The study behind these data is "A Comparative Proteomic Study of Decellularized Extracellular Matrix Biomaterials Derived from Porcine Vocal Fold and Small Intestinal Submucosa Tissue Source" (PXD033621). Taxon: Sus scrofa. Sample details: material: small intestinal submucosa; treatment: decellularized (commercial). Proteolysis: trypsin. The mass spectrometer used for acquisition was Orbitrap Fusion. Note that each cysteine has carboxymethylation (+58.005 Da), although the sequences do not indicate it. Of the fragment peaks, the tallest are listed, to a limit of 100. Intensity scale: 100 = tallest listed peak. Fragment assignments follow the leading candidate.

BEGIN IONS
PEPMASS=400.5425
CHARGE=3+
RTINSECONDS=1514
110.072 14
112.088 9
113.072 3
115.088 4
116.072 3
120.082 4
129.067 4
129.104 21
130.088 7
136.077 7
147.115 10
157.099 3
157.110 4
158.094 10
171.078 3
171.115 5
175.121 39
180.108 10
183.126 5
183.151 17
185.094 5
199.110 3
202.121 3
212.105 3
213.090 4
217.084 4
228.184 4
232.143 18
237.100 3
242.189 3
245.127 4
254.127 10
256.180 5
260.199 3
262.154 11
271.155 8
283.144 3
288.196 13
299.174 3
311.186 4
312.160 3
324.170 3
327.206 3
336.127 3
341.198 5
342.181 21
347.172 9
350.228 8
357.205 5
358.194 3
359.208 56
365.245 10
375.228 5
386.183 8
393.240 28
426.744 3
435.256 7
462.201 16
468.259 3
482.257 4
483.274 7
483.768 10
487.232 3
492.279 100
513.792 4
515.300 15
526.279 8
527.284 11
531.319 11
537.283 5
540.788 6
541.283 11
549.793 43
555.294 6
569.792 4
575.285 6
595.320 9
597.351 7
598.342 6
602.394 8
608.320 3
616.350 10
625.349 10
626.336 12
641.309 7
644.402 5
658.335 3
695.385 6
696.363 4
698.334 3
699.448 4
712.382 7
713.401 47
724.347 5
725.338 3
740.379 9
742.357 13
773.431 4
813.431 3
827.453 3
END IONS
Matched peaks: 175.121 y1+, 262.154 y2+, 359.208 y3+, 180.108 y3++, 515.300 y5+, 616.350 y6+, 713.401 y7+, 357.205 y7++, 435.256 y8++, 492.279 y9++, 549.793 y10++, 217.084 b2+, 487.232 b4+, 742.357 b7+, 157.110 y1-H2O+, 158.094 y1-NH3+, 245.127 y2-NH3+, 341.198 y3-H2O+, 342.181 y3-NH3+, 598.342 y6-H2O+, 426.744 y8-NH3++, 483.274 y9-H2O++, 483.768 y9-NH3++, 540.788 y10-H2O++, 541.283 y10-NH3++, 724.347 b7-H2O+, 129.104 internal GV-CO, 157.099 internal GV, 171.115 internal PT-CO, 185.094 internal PS, 199.110 internal PT, 271.155 internal NR, 386.183 internal N(deam)NR, 112.088 Imm-R-NH3
Peptide candidates:
  TN(deam)NRPTGVPSR, 0.99
Mods: deamidation on N2; Molecular formula: C48H82N18O18; Matched intensity: 55%; Cleavages seen: 10 of 10; Precursor neutral mass: 1198.606 Da